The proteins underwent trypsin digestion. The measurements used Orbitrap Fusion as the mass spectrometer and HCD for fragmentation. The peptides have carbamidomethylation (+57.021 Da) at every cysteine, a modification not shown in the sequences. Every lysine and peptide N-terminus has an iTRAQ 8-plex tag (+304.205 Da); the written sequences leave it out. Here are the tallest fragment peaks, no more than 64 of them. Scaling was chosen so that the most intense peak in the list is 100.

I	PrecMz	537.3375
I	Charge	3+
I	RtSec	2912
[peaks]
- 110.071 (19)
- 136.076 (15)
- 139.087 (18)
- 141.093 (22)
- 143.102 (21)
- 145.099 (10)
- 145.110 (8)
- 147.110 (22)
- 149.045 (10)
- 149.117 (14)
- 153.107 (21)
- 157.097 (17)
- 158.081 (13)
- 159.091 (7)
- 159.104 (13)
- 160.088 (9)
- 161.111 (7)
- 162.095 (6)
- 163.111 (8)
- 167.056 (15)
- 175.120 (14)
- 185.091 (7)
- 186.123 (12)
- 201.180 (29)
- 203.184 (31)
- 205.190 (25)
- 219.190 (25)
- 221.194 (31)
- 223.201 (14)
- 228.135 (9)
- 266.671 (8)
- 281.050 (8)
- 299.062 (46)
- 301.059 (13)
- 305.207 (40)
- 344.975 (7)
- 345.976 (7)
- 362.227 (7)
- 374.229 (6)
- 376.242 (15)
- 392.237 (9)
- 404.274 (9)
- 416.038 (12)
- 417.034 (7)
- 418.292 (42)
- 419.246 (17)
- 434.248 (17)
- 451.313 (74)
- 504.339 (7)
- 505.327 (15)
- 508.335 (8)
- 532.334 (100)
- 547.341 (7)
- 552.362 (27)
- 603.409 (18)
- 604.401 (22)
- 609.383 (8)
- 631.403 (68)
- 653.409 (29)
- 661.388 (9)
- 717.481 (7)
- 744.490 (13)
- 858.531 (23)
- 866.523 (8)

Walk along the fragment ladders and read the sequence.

Neutral precursor mass: 1608.991 Da, from m/z 537.3375 at charge 3+.

y ions in order from the C-terminus, measured from water plus a proton (19.018):
y1 451.313: +432.295 = K(+304.21)
y2 552.362: +101.049 = T
y3 653.409: +101.047 = T
y5 866.523: +213.114 = a gap that may be G + R, or N + V (this step gives no order)
Subtracting the last y ion from MH+: 743.47 = unidentified residues

b series, N-terminal residue first, counted from a proton (1.007):
b1 418.292: +417.285 = L/I with the terminal +304.21
b2 532.334: +114.042 = N
b3 631.403: +99.069 = V
b4 744.490: +113.087 = L/I
b5 858.531: +114.041 = N

The complement of y 653.409 lies 99.07 from b 858.531: V

We match the spectrum to INVINVTTK, calculated mass 1609.002 Da. Note that the steps do not separate L from I.

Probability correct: 0.99
Fragment annotation: b1 418.292 | y1 451.313 | a2 504.339 | b2 532.334 | y2 552.362 | a3 603.409 | b3 631.403 | y3 653.409 | b4 744.490 | b5 858.531 | y5 866.523